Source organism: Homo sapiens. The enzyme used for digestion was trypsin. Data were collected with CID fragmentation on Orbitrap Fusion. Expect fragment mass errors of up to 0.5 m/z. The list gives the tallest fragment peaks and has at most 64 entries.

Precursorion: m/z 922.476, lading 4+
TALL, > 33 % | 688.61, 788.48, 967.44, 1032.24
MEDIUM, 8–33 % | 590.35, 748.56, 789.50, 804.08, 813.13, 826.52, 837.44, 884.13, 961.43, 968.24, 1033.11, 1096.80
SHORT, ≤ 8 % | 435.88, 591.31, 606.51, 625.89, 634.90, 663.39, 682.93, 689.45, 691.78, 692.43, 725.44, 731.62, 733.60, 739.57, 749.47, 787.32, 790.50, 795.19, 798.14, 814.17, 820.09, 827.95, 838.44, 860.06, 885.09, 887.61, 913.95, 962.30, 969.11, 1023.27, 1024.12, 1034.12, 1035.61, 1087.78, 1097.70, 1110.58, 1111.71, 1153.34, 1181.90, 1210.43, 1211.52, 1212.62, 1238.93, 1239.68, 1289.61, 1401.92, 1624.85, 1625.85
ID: [+229.1629]-TASTPTPPQTGGGLEPQAN[+0.9840]GETPQVAVIVRPDDR [95%]
Mods: a TMT 6/10/11-plex tag on the N-terminus and deamidation on N19; Formula: C154[13C]4H257N44[15N]O56; Theoretical neutral mass: 3685.8750 Da; Matched intensity: 71%; Cleavages seen: 11 of 33; Neutral mass: 3685.875 Da; Residues the ladder does not order: T1-T4, P5-T6, P8-Q9, G11-L14, P16-A18, N19-G20, T22-V27, I28-R34
Assignments: [(435.88, "y7++"), (590.35, "b4"), (591.31, "b4 iso1"), (688.61, "y19+++"), (731.62, "y20+++"), (733.60, "y13++"), (748.56, "b14++"), (788.48, "b6"), (789.50, "b6 iso1"), (798.14, "y14++"), (813.13, "b15++"), (826.52, "y15++ or y24+++"), (884.13, "y16++"), (961.43, "b18++ or y28-H2O+++"), (967.44, "y28+++"), (1032.24, "y19++"), (1096.80, "y20++"), (1110.58, "b9"), (1211.52, "b10"), (1212.62, "b10 iso1"), (1238.93, "y24++"), (1401.92, "y27++"), (1624.85, "b15"), (1625.85, "b15 iso1")]